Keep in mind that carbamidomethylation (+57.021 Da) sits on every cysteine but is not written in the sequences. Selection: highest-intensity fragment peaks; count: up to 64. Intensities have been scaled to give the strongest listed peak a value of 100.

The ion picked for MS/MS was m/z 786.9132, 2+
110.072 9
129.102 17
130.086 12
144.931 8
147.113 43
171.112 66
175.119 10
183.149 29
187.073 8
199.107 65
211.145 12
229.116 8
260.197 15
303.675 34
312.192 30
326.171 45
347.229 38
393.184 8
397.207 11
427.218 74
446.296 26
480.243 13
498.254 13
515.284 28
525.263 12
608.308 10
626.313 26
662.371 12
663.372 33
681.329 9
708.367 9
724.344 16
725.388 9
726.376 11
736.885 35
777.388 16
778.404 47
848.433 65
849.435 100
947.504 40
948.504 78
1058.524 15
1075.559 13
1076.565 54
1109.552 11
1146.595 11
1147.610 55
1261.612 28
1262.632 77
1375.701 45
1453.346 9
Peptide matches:
1. TPLDAQVADSEVSLK	0.99
PTMs: none; Formula: C67H113N17O26; Precursor error: +4.8 ppm; Share of listed intensity explained: 50%; Bond coverage: 11 of 14; Observed mass: 1571.812 Da; Order not fixed by the main ion series: T1-P2, A8-D9, S10-E11
Fragment annotation:
m/z 129.102: y1-H2O
m/z 130.086: y1-NH3
m/z 147.113: y1
m/z 171.112: a2
m/z 183.149: internal PL-CO
m/z 187.073: internal DA
m/z 199.107: b2
m/z 211.145: internal PL
m/z 229.116: internal LD
m/z 260.197: y2
m/z 312.192: b3
m/z 326.171: internal PLD
m/z 347.229: y3
m/z 397.207: internal PLDA
m/z 427.218: b4
m/z 446.296: y4
m/z 480.243: b5-H2O
m/z 498.254: b5
m/z 525.263: internal PLDAQ
m/z 608.308: b6-H2O
m/z 626.313: b6
m/z 662.371: y6
m/z 725.388: b7
m/z 848.433: y8
m/z 947.504: y9
m/z 1058.524: y10-NH3
m/z 1075.559: y10
m/z 1146.595: y11

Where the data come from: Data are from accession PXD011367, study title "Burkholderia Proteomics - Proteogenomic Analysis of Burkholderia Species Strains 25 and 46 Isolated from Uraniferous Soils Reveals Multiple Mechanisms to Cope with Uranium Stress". The analysed material came from Burkholderia sp. H5.7(2011). Recorded for this sample: strain: SRS-46; genome: SAMN08567954; material: cells; treatment: untreated (no uranium); dose: 0 µM uranium; time: 1 day; medium: 4 M medium with 0.04% yeast extract. Digest: trypsin. MS/MS acquired on Q Exactive.